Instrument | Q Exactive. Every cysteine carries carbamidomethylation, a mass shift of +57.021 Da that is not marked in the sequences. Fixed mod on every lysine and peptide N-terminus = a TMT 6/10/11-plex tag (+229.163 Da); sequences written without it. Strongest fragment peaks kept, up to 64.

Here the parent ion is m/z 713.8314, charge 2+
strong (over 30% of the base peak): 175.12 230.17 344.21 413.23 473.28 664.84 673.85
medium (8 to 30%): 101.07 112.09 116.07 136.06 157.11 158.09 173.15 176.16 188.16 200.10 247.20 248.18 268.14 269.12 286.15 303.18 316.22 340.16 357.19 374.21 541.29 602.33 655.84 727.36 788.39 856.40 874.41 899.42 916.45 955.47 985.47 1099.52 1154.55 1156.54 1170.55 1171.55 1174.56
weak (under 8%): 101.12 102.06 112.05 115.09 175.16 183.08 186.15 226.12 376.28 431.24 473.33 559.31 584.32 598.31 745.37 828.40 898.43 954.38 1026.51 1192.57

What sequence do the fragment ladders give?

Since the precursor at m/z 713.8314 has charge 2+, its neutral mass is 1425.648 Da.

y-ion series, C-terminus onward, starting at 19.018 (water plus a proton):
y1 175.12: +156.10 = R
y2 303.18: +128.06 = Q
y3 374.21: +71.03 = A
y4 473.28: +99.07 = V
y5 602.33: +129.05 = E
y(n) 788.39: +186.06 = a gap (could be W, or A + D, or E + G, in either order)
y(n) 916.45: +128.06 = Q
From the final y ion to the whole peptide (MH+): 510.21 = unidentified residues

b fragments, read from the N-terminus, starting with one proton (1.007):
b1 344.21: +343.20 = N with the terminal +229.16
b(n) 954.38: +610.17 = unidentified residues

Between the cleavages of b 344.21 and y 916.45, by the precursor mass: 167.00 = S(+79.97)

Partial sequence: NS[+79.9663]Q<186.06>EVAQR.

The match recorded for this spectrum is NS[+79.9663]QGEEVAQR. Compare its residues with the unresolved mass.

186.06: GE, 186.064 by calculation
The whole peptide comes to 1425.645 Da, against 1425.648 measured.

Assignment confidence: very strong, 99%
Fragment assignments: immonium Q at 101.07, immonium E at 102.06, immonium R-NH3 at 112.09, y1-H2O at 157.11, y1-NH3 at 158.09, y1 at 175.12, internal AQ at 200.10, cleaved tag at 230.17, y2-NH3 at 286.15, y2 at 303.18, a1 at 316.22, b1 at 344.21, y3-NH3 at 357.19, y3 at 374.21, b2-H3PO4 at 413.23, y4 at 473.28, b3-H3PO4 at 541.29, y5-H2O at 584.32, b4-H3PO4 at 598.31, y5 at 602.33, precursor-H3PO4++ at 664.84, b5-H3PO4 at 727.36, y7 at 788.39, b6-H3PO4 at 856.40, y8-H2O at 898.43, y8-NH3 at 899.42, y8 at 916.45, b6 at 954.38, b7-H3PO4 at 955.47, y9-H3PO4 at 985.47, b8-H3PO4 at 1026.51